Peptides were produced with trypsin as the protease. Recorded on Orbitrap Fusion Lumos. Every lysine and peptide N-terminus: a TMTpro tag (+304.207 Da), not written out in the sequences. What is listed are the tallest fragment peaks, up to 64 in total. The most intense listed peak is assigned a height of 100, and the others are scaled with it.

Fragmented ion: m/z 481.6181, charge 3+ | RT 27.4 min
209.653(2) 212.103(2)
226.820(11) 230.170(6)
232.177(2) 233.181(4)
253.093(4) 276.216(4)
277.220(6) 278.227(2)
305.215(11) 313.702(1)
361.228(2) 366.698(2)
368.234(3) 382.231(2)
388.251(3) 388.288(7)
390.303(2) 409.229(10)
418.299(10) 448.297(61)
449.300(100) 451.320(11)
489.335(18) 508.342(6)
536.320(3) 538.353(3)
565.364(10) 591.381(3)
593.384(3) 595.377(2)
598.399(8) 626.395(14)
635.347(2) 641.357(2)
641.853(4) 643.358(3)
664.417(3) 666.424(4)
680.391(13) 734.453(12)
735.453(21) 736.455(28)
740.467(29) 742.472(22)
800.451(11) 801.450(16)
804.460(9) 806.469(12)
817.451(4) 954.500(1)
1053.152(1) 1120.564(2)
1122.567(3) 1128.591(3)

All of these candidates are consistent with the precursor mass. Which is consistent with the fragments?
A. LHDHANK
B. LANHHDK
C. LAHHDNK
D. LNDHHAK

C fits best.

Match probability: 0.99
Peak assignments: 305.22 [cleaved tag], 313.70 [b3++], 382.23 [b4++], 390.30 [a1], 409.23 [y4++], 418.30 [b1], 451.32 [y1], 489.34 [b2], 565.36 [y2], 598.40 [a3], 626.40 [b3], 680.39 [y3], 817.45 [y4]